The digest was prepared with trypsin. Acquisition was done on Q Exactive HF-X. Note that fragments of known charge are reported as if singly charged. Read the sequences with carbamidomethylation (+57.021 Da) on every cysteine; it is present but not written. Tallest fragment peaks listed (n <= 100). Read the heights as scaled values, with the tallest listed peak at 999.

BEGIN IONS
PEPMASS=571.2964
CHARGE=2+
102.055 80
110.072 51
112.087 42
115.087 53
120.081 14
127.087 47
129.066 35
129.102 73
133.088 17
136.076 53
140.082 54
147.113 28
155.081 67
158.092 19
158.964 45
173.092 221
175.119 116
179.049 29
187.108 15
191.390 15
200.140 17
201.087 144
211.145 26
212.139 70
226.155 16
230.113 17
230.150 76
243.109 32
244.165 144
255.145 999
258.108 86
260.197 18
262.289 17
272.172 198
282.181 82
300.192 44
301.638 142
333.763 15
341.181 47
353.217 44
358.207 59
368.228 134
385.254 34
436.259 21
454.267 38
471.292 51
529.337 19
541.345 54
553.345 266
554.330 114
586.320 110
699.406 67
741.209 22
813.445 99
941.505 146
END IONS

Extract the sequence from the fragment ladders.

For precursor m/z 571.2964 and charge 2+: neutral mass 1140.578 Da.

y fragments, read from the C-terminus, starting with one water and one proton (19.018):
y1 147.113: +128.095 = K
y2 244.165: +97.052 = P
y3 358.207: +114.042 = N
y4 471.292: +113.085 = L/I
y5 586.320: +115.028 = D
y6 699.406: +113.086 = L/I
y7 813.445: +114.039 = N
y(n) 941.505: +128.060 = tentatively Q, or A + G, order unknown
What remains between the final y ion and the whole peptide (MH+)? 200.08 = tentatively A + E, order unknown

b ladder, read from the N-terminal end, beginning with a proton (1.007):
b2 201.087: +200.080 = tentatively A + E, order unknown
b3 258.108: +57.021 = G

b 258.108 plus y 813.445 differs from the neutral mass plus two protons by 71.04 = A

The steps fix [200.080]GANLDLNPK, where a mass stands for residues that they leave open. Each L may be isoleucine.

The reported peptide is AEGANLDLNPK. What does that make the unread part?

AE weighs 200.080, for the gap of 200.080.
The whole peptide comes to 1140.578 Da, against 1140.578 measured.

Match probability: 0.99
Ion assignments: 147.11 (y1), 244.17 (y2), 358.21 (y3), 471.29 (y4), 586.32 (y5), 699.41 (y6), 813.45 (y7), 941.51 (y9), 201.09 (b2), 258.11 (b3), 129.10 (y1-18), 226.16 (y2-18), 341.18 (y3-17), 454.27 (y4-17), 173.09 (a2), 230.11 (a3), 243.11 (GAN internal), 102.06 (imm(E))